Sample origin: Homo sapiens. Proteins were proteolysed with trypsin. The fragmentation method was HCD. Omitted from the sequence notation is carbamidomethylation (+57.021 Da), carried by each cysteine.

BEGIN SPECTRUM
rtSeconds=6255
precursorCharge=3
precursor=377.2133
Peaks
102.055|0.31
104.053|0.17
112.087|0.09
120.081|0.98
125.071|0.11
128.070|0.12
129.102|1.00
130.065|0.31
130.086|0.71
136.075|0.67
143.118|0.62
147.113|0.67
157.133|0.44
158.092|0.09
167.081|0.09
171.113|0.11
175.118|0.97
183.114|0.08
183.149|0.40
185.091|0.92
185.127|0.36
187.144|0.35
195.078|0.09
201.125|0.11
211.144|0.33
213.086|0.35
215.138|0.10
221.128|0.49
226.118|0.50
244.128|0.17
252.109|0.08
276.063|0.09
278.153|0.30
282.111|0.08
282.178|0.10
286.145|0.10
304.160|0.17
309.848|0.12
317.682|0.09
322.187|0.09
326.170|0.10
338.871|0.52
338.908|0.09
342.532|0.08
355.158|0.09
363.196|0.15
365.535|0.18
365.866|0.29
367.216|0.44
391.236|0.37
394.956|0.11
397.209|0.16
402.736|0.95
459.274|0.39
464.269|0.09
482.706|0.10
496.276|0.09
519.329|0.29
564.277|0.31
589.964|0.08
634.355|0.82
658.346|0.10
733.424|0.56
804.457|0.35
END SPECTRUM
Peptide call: DPLAVDKIMK
Estimated probability: 99%
Modified residues: none | Precursor error: -2.8 ppm | Matched intensity: 48% | Cleavages seen: 9 of 9 | Organism: Homo sapiens | Measured neutral mass: 1128.618 Da | Stretches of unproven order: none
Assignments: 147.113 -> y1+; 278.153 -> y2+; 391.236 -> y3+; 519.329 -> y4+; 634.355 -> y5+; 317.682 -> y5++; 733.424 -> y6+; 367.216 -> y6++; 804.457 -> y7+; 402.736 -> y7++; 459.274 -> y8++; 338.871 -> y9+++; 213.086 -> b2+; 326.170 -> b3+; 397.209 -> b4+; 496.276 -> b5+; 129.102 -> y1-H2O+; 130.086 -> y1-NH3+; 195.078 -> b2-H2O+; 185.091 -> a2+; 282.178 -> internal PLA; 104.053 -> immonium M